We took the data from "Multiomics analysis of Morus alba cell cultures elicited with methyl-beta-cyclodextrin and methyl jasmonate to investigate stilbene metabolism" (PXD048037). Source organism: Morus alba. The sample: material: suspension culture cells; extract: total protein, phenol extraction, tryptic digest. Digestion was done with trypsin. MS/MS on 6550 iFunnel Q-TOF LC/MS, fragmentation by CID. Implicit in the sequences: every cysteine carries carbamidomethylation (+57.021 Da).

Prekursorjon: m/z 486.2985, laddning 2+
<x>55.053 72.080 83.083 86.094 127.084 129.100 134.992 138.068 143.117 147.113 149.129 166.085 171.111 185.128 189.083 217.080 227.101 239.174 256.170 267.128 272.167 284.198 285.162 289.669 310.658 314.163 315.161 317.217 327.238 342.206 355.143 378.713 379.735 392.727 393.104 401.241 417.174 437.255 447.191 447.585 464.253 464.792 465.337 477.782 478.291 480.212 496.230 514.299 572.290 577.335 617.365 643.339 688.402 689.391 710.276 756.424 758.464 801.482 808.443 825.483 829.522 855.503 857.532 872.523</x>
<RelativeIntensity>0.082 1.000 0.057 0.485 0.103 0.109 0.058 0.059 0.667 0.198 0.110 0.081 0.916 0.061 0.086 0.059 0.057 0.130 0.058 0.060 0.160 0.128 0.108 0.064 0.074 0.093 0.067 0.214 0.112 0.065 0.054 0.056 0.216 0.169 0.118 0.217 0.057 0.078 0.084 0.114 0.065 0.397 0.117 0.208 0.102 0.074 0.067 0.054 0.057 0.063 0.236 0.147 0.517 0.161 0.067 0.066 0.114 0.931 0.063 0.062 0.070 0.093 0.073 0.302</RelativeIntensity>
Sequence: VALAEK[+43.0058]GIK
Conf.: fairly confident
Monoisotopic mass: 970.5811 Da
Precursor mass error: +1.4 ppm
Intensity explained: 60%
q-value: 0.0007
Precursor neutral mass: 970.582 Da
Order not fixed by the main ion series: E5-K6, G7-I8
Ions assigned:
- immonium V, 72.080
- y7, 801.482
- b2, 171.111
- a2, 143.117
- y6, 688.402
- immonium L/I, 86.094
- y8, 872.523
- y5, 617.365
- y7++, 401.241
- y3, 317.217
- prec-NH3++, 477.782
- y1, 147.113
- y7-NH3++, 392.727
- b3, 284.198
- y8-NH3, 855.503
- b8-NH3, 808.443
- b8, 825.483
- internal AL, 185.128